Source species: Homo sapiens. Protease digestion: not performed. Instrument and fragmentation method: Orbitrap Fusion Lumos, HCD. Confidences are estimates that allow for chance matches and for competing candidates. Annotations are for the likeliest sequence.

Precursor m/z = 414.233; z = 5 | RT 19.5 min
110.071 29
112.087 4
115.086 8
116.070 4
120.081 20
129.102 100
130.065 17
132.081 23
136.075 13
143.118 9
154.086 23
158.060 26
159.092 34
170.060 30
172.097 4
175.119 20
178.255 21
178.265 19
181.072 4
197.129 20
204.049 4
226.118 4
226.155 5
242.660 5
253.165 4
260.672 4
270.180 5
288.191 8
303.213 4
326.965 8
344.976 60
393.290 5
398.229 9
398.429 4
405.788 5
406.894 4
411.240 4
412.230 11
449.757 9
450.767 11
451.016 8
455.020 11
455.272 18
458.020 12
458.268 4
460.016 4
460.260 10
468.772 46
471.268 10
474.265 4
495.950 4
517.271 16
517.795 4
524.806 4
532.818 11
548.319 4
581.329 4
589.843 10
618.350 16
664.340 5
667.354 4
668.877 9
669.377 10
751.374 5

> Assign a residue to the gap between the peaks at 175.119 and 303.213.
A residue mass of 128.095, that of lysine (K), matches the observed gap of 128.094.

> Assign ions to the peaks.
175.12 -> y1, 303.21 -> y2, 667.35 -> y5, 412.23 -> y6^2+, 468.77 -> y7^2+, 532.82 -> y8^2+, 589.84 -> y9^2+, 618.35 -> y10^2+, 668.88 -> y11^2+, 460.26 -> y7-NH3^2+, 581.33 -> y9-NH3^2+, 112.09 -> R-NH3 immonium, 136.08 -> Y immonium, 159.09 -> W immonium, 669.38 -> y11^2+ 13C

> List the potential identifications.
WIRM[+15.9949]KTGNKIRYNSKR
Estimated confidence: 0.98

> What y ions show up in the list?
y1, y2, y5, y6, y7, y8, y9, y10 and y11.